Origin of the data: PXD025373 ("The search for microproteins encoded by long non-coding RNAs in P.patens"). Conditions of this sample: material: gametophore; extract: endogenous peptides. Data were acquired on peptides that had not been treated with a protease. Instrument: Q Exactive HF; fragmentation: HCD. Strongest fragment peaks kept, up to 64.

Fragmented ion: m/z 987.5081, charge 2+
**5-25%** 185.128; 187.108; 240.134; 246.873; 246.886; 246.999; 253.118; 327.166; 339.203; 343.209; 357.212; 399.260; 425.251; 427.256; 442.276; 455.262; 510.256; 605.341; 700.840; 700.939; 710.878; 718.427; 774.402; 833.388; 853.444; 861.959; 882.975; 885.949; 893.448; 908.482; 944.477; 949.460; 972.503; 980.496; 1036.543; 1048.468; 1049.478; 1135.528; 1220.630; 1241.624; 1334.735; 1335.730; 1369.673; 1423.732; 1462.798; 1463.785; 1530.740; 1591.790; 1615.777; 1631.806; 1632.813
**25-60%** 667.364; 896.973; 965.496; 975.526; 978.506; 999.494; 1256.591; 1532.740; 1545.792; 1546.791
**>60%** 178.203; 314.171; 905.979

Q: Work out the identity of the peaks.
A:
y2 +AY: 253.118
y9: 999.494
y12 +GAE: 1256.591
y13 +L: 1369.673
y14 +Y: 1532.740
y15 +V: 1631.806
b2 +SV: 187.108
b3 +R: 343.209
b4 +V: 442.276
b5 +Y: 605.341
b6 +L: 718.427
b9 +GAE: 975.526
b12²⁺ +TTR: 667.364
b13²⁺ +S: 710.878
b17²⁺: 896.973
y16-NH3²⁺: 885.949
b4-NH3: 425.251
b15-NH3: 1591.790
precursor-H2O²⁺: 978.506
y15 M+1: 1632.813

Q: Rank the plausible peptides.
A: SVRVYLGAETTRSMGLAY
Chance of being right: 0.99
Other candidates: none in contention
Probably co-isolated: IAEIPTQKPAADVQFGSLS (2+), giving b2 185.128, b3 314.171, b4 427.256, y5 510.256, b13 1334.735, b14 1462.798, y15 1545.792